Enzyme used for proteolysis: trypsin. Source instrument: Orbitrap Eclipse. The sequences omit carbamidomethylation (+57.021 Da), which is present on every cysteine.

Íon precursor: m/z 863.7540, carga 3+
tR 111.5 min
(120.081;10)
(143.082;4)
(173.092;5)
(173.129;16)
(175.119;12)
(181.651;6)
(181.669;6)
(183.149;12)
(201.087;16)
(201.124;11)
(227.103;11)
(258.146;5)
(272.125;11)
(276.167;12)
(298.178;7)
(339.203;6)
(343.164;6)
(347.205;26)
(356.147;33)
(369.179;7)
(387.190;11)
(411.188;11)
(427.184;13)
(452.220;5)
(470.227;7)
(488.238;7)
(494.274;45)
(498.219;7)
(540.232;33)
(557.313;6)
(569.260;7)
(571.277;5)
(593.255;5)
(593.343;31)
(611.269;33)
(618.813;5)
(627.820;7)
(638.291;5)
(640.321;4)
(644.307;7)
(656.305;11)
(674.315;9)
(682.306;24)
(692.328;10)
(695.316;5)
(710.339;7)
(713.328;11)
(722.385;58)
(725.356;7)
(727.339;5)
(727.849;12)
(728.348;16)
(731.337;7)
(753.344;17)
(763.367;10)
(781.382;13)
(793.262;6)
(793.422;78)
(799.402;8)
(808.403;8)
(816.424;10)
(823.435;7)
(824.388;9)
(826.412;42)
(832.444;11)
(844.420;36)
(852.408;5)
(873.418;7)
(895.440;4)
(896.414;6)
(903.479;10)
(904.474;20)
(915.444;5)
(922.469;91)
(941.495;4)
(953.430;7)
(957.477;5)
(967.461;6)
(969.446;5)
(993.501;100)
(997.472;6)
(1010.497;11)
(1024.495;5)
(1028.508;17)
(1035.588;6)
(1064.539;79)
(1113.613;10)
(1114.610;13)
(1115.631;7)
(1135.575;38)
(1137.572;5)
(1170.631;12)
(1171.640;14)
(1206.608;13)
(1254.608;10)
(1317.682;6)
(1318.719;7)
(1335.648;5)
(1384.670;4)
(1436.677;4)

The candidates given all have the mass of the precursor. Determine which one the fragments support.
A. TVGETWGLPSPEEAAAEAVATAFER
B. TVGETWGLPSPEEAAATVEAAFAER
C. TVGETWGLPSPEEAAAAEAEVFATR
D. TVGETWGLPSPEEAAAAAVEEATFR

Answer: C, TVGETWGLPSPEEAAAAEAEVFATR.

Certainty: 99%
Identified fragments:
120.081	imm. F
143.082	internal AA
173.092	internal AT
173.129	a2
175.119	y1
201.087	internal EA
201.124	b2
227.103	internal PE
258.146	b3
272.125	internal EAA
276.167	y2
298.178	internal LPS
343.164	internal EAAA
347.205	y3
356.147	internal PEE
369.179	b4-H2O
387.190	b4
411.188	internal PSPE
427.184	internal PEEA
470.227	b5-H2O
488.238	b5
494.274	y4
498.219	internal PEEAA
540.232	internal PSPEE
569.260	internal PEEAAA
593.343	y5
611.269	internal PSPEEA
656.305	b6-H2O
674.315	b6
713.328	b7-H2O
722.385	y6
731.337	b7
781.382	y15 2+
793.422	y7
816.424	a8
826.412	b8-H2O
844.420	b8
873.418	y17 2+
922.469	y8
993.501	y9
1010.497	b10-H2O
1028.508	b10
1064.539	y10
1135.575	y11
1206.608	y12
1254.608	b12
1335.648	y13
1436.677	b14-H2O